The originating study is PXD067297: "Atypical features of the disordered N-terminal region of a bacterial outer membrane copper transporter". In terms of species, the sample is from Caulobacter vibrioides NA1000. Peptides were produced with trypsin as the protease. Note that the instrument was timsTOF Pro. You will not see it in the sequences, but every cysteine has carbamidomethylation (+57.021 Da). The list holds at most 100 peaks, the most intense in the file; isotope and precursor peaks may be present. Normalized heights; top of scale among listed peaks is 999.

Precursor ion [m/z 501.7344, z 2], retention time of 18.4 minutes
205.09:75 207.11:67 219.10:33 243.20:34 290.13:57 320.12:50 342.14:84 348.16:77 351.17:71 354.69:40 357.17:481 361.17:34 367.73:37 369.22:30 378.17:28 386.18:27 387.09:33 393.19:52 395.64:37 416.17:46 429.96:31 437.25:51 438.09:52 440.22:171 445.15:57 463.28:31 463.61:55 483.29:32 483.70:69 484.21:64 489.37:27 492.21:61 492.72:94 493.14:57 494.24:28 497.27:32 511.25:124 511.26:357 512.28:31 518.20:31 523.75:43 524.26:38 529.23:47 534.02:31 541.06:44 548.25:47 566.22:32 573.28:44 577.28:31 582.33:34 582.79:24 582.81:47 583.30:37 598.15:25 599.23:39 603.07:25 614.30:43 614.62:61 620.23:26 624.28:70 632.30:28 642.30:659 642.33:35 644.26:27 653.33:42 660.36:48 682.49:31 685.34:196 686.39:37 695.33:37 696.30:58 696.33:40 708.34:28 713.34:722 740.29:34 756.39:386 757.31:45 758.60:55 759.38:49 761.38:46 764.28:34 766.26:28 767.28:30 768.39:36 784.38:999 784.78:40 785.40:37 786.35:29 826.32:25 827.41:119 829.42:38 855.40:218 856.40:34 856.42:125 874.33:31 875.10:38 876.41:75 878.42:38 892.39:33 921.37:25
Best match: RAPDAMAAAE
Confidence in the match: 99%
Mods: none; Elemental formula: C40H67N13O15S; Calculated mass: 1001.4600 Da; Mass error: -5.8 ppm; Bond coverage: 6 of 9; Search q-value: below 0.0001; Protein: DNA polymerase III subunit gamma/tau (dnaX, A0A0H3C6E2); Location: 400-409; Organism: Caulobacter vibrioides; Order not shown by the fragments: R1-D4
What each peak is: 290.13 [y3]; 361.17 [y4]; 492.21 [y5]; 440.22 [b4]; 511.26 [b5]; 642.30 [b6]; 713.34 [b7]; 357.17 [b7 2+]; 784.38 [b8]; 855.40 [b9]; 757.31 [y8-H2O]; 494.24 [b5-NH3]; 624.28 [b6-H2O]; 695.33 [b7-H2O]; 696.30 [b7-NH3]; 348.16 [b7-H2O 2+]; 685.34 [a7]; 492.72 [p-H2O 2+]